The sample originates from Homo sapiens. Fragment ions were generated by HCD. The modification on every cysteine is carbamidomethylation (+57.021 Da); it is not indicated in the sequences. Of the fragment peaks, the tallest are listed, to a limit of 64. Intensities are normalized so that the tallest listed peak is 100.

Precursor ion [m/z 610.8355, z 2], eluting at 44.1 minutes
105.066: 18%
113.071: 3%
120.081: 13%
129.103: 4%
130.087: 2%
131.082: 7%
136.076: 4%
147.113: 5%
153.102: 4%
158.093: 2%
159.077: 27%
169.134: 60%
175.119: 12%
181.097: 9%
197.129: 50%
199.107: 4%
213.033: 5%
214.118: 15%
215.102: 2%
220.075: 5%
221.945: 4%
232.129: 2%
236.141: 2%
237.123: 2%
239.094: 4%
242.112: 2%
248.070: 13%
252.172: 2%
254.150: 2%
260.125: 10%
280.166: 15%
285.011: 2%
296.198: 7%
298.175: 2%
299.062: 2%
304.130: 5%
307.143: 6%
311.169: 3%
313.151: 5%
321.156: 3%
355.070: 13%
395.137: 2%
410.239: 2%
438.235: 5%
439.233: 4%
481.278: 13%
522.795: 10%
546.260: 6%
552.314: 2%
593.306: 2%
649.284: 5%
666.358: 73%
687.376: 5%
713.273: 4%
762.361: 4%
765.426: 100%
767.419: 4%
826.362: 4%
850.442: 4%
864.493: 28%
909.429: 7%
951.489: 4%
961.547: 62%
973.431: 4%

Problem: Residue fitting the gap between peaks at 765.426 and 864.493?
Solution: gap=99.067; residue=valine (V); residue mass=99.068

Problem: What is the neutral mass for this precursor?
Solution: The expression (m/z − 1.00728) × 2 evaluates to 1219.656 Da.

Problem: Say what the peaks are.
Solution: y1 +R 175.119 | y3 +TY 439.233 | y4 +L 552.314 | y6 +GG 666.358 | y7 +V 765.426 | y8 +V 864.493 | y9 +P 961.547 | y9(2+) 481.278 | b2 +TG 159.077 | b3 +T 260.125 | y1-NH3 158.093 | y2-NH3 321.156 | y10-H2O(2+) 522.795 | b3-H2O 242.112 | b5-H2O 438.235 | a2 131.082 | a3 232.129 | int PV-CO 169.134 | int TP-H2O 181.097 | int PV 197.129 | int TP 199.107 | int VGG 214.118 | int TPV-H2O 280.166 | int PVV 296.198 | int TPV 298.175 | int PVVGG 410.239 | Y immonium 136.076

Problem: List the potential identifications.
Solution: TGTPVVGGLTYR - confident, 99%

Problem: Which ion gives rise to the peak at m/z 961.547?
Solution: m/z 961.547 represents y9, namely the last 9 residues (PVVGGLTYR), charge 1+.

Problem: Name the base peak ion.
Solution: m/z 765.426 = y7; the last 7 residues (VGGLTYR), charge 1+.

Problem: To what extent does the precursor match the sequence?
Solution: With a calculated m/z of 610.8353, the error comes to +0.3 ppm.